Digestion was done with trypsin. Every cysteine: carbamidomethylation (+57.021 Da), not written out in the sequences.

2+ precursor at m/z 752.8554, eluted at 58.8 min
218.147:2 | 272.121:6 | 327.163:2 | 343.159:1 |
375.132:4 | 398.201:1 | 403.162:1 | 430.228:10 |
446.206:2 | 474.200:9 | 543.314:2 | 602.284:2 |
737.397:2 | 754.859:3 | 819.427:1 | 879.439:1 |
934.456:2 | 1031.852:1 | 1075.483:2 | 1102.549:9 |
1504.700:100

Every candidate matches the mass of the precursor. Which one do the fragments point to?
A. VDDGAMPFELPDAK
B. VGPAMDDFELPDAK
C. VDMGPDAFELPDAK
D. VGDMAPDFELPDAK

D - VGDMAPDFELPDAK.

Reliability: 99%
Labelled peaks: 1504.700: prec | 430.228: y4 | 474.200: b5 | 1102.549: y10 | 272.121: b3 | 375.132: int(GDMA) | 446.206: a5 | 543.314: y5 | 934.456: y8 | 218.147: y2 | 602.284: int(PDFEL) | 1075.483: b10 | 403.162: b4 | 819.427: y7